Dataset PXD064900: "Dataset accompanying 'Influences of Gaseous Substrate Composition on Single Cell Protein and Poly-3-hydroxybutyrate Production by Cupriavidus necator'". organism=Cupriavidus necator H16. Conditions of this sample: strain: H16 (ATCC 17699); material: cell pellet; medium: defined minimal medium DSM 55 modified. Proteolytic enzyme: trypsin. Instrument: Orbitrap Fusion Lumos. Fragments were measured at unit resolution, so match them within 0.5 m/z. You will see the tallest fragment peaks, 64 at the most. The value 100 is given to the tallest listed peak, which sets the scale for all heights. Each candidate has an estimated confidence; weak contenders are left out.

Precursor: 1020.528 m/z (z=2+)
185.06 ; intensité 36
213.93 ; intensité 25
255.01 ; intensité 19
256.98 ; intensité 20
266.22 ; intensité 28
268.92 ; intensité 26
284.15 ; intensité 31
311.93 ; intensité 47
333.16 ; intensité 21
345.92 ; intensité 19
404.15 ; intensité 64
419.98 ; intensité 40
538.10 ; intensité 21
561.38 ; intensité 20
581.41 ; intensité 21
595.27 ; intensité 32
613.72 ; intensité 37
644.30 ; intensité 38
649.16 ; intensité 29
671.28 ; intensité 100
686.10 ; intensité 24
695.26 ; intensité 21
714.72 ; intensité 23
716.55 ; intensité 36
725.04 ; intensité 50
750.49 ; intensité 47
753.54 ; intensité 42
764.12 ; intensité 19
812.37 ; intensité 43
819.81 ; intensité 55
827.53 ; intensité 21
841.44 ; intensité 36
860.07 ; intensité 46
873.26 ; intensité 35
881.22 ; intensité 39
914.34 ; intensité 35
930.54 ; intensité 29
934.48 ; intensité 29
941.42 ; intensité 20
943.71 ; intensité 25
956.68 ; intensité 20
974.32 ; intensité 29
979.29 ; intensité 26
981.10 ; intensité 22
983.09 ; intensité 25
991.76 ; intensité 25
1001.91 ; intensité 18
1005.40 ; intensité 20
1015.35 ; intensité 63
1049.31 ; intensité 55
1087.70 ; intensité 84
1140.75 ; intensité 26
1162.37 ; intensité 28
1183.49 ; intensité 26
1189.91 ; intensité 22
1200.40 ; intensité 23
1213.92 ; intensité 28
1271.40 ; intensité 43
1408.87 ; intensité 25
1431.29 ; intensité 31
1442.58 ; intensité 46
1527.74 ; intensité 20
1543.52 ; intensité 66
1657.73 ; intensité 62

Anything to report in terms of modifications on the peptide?
No, there is none to report.

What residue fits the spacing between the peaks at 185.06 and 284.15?
Gap of 99.09 observed, consistent with residue mass 99.07 for valine (V).

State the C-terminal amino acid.
Arginine, symbol R.

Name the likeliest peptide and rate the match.
ALVVNTGNANAGTGEPGLASAR (99%)

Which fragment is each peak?
b2 (185.06), b3-H2O (266.22), b3 (284.15), y3 (333.16), y4 (404.15), y7 (671.28), a9 (812.37), y10-NH3 (941.42), y11 (1015.35), b13 (1183.49), y13 (1200.40), y14 (1271.40), y16 (1442.58), y17 (1543.52), y18 (1657.73)

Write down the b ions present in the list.
b2, b3 and b13.

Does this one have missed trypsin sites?
There are none.

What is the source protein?
Arginine biosynthesis bifunctional protein ArgJ (argJ, Q0K6N4), residues 76 to 97.

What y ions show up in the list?
y3, y4, y7, y11, y13, y14, y16, y17 and y18.